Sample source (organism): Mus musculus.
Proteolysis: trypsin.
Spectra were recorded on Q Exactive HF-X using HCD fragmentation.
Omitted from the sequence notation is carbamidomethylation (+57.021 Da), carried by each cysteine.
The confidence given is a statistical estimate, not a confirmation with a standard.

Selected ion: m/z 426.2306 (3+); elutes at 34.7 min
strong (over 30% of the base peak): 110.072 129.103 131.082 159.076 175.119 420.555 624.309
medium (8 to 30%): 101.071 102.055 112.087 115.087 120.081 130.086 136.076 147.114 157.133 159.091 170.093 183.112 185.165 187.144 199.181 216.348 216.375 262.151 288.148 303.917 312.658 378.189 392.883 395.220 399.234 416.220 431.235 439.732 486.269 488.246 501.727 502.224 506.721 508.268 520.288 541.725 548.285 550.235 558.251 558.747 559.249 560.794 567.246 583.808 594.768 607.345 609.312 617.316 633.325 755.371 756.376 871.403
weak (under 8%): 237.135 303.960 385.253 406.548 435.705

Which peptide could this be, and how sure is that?
RLESFRPESR
Est. probability: 99%
Could also be: none

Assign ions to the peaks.
175.119 y1; 262.151 y2; 488.246 y4; 439.732 y7 2+; 560.794 y9 2+; 399.234 b3; 486.269 b4; 633.325 b5; 395.220 b6 2+; 508.268 b8 2+; 420.555 precursor-NH3 3+; 102.055 imm(E); 112.087 imm(R-NH3); 120.081 imm(F)

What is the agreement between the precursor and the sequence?
The m/z should be 426.2301 in theory, so the error is +1.2 ppm.

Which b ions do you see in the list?
b3, b4, b5, b6 and b8.